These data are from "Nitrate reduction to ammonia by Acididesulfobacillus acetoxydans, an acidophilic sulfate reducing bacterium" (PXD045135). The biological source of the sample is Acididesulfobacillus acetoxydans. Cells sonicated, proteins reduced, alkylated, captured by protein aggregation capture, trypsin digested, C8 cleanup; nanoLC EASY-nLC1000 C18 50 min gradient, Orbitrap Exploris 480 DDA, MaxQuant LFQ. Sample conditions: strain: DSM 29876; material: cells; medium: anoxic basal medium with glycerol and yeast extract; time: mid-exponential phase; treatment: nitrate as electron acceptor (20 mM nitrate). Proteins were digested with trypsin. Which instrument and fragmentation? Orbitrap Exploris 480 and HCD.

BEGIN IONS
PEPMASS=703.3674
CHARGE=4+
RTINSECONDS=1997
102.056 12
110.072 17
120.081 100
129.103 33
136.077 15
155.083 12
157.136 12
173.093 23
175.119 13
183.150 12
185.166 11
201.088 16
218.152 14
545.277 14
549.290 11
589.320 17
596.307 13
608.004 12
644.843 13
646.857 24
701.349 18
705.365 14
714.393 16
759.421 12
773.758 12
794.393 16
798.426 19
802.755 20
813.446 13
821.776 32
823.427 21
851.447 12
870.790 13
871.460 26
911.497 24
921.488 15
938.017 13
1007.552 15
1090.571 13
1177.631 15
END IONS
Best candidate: EAFGSDSLEGKTVAIQGLGHVGYYLAK - 0.90
PTMs: none | Formula: C127H196N32O40 | Theoretical neutral mass: 2809.4287 Da | Precursor mass error: +4.2 ppm | Cleavages seen: 9 of 26 | Observed mass: 2809.440 Da
Peak identities: 102.06 = a(1), 110.07 = imm(H), 120.08 = imm(F), 129.10 = y(1)-18, 136.08 = imm(Y), 173.09 = a(2), 201.09 = b(2), 218.15 = y(2), 589.32 = y(11)^2, 644.84 = y(12)-17^2, 714.39 = y(6), 773.76 = y(22)^3, 802.76 = y(23)^3, 813.45 = y(7), 821.78 = y(24)^3, 870.79 = y(25)^3, 938.02 = y(18)^2, 1177.63 = y(11)